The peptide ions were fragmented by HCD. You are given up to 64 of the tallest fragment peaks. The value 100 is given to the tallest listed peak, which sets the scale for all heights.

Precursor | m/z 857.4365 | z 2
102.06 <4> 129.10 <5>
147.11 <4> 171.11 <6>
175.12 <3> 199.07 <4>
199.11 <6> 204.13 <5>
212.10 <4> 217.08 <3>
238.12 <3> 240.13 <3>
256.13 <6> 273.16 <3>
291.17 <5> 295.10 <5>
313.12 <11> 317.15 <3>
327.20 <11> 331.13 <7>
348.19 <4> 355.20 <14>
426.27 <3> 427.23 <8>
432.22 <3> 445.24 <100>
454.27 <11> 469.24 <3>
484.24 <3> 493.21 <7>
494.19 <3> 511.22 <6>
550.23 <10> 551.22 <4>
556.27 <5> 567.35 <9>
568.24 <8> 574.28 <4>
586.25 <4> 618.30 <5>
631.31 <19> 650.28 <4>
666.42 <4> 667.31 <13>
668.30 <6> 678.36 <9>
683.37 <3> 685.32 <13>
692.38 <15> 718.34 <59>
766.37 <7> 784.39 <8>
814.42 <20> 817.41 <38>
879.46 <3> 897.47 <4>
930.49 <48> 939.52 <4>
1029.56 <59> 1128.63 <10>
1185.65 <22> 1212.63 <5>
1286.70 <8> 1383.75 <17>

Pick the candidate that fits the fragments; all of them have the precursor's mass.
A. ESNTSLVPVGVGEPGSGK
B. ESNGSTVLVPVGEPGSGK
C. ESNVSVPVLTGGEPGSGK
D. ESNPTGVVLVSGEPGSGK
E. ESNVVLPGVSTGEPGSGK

Answer: D, ESNPTGVVLVSGEPGSGK. Counting the matched b and y ions gives 11 for A, 11 for B, 11 for C, 22 for D and 11 for E.

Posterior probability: 99%
Annotation: [(147.11, "y1 +K"), (204.13, "y2 +G"), (291.17, "y3 +S"), (348.19, "y4 +G"), (445.24, "y5 +P"), (574.28, "y6 +E"), (631.31, "y7 +G"), (718.34, "y8 +S"), (817.41, "y9 +V"), (930.49, "y10 +L"), (1029.56, "y11 +V"), (1128.63, "y12 +V"), (1185.65, "y13 +G"), (1286.70, "y14 +T"), (1383.75, "y15 +P"), (692.38, "y15^2+"), (217.08, "b2 +ES"), (331.13, "b3 +N"), (586.25, "b6 +PTG"), (685.32, "b7 +V"), (784.39, "b8 +V"), (897.47, "b9 +L"), (129.10, "y1-H2O"), (273.16, "y3-H2O"), (427.23, "y5-H2O"), (556.27, "y6-H2O"), (683.37, "y15-H2O^2+"), (199.07, "b2-H2O"), (313.12, "b3-H2O"), (511.22, "b5-H2O"), (568.24, "b6-H2O"), (667.31, "b7-H2O"), (668.30, "b7-NH3"), (766.37, "b8-H2O"), (879.46, "b9-H2O"), (102.06, "a1"), (171.11, "int. PT-CO"), (199.11, "int. PT"), (212.10, "int. NP"), (238.12, "int. PTG-H2O"), (256.13, "int. PTG"), (355.20, "int. PTGV"), (454.27, "int. PTGVV"), (567.35, "int. PTGVVL")]